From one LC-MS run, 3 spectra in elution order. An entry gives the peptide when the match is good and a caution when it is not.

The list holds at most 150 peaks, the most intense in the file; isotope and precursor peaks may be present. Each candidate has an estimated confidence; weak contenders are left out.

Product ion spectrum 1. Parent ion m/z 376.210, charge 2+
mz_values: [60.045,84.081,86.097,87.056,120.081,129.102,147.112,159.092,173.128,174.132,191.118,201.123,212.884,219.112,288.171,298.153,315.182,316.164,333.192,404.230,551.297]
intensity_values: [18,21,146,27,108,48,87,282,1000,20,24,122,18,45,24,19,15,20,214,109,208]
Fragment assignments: nothing assigned
Top candidate: not identified
Observed mass: 750.405 Da

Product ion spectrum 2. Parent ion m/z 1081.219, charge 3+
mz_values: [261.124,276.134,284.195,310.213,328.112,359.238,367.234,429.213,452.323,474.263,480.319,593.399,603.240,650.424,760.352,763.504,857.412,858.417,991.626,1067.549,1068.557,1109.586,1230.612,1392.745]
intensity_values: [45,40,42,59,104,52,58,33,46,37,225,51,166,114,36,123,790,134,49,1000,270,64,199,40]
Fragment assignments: nothing assigned
Top candidate: no reliable match
Observed mass: 3240.635 Da

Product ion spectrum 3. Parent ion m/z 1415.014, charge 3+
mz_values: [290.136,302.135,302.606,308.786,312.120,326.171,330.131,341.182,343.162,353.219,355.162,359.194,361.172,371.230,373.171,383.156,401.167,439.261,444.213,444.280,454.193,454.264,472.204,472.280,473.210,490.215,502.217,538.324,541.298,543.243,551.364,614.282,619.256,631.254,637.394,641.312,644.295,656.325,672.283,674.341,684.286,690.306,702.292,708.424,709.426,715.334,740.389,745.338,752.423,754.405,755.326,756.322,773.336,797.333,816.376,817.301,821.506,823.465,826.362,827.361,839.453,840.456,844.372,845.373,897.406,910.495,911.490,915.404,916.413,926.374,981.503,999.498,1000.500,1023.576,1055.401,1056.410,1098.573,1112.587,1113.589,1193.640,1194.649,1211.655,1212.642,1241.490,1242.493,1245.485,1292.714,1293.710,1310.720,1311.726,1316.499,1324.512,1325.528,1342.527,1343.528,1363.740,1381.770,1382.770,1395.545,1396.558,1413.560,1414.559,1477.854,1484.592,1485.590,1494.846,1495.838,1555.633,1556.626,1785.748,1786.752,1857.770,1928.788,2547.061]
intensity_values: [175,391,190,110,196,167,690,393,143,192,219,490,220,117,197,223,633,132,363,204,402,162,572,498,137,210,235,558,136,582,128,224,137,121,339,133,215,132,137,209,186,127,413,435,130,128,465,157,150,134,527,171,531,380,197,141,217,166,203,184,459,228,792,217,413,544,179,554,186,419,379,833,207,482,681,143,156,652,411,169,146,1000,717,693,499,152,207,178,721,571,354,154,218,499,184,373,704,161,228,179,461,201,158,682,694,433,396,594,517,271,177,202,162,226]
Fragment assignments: nothing assigned
Top candidate: no peptide assigned
Observed mass: 4242.020 Da

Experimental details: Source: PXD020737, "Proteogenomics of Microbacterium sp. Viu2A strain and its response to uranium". Sample organism: Microbacterium sp. Proteins separated briefly by SDS-PAGE, excised as polyacrylamide bands, trypsin-digested; peptides analysed by nanoLC-MS/MS on a Q Exactive HF with a 180-min gradient. Conditions of this sample: strain: Viu2A. Proteins were digested with trypsin. Spectra were acquired on Q Exactive HF.